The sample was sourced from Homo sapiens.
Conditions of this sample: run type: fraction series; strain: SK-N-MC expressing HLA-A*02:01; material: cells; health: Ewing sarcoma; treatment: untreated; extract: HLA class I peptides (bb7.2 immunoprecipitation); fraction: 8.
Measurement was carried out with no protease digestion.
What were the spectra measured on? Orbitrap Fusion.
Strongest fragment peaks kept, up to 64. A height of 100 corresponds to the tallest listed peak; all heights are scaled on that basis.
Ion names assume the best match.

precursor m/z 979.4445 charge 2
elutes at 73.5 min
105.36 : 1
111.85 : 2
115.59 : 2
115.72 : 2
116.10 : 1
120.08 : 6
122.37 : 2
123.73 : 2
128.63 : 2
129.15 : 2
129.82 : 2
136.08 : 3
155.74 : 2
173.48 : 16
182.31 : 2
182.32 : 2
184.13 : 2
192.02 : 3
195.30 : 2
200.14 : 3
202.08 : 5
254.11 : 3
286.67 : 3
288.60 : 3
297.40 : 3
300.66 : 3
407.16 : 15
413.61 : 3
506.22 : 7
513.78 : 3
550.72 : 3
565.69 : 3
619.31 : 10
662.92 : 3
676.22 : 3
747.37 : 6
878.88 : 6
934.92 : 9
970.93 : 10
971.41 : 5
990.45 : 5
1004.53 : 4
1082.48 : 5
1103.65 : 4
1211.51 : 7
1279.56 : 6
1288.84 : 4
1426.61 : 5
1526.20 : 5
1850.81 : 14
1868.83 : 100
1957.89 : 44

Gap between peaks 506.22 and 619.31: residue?
Observed 113.09, residue mass 113.08, matched to leucine or isoleucine (L/I).

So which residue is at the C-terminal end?
It is alanine (A).

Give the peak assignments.
1082.48 (y10), 1211.51 (y11 +E), 407.16 (b3 +YDQ), 506.22 (b4 +V), 619.31 (b5 +L), 747.37 (b6 +Q), 990.45 (b8 +EN), 1426.61 (b12), 1868.83 (b16), 1850.81 (b16-H2O), 970.93 (precursor-NH3 2+), 1957.89 (precursor), 202.08 (internal NS), 120.08 (F immonium), 136.08 (Y immonium)

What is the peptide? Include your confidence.
YDQVLQENSSDFQSNIA
Confidence in the match: 0.99

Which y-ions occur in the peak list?
y10 and y11.

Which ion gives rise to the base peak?
The ion b16 gives the peak at m/z 1868.83; it corresponds to the first 16 residues (YDQVLQENSSDFQSNI), charge 1+.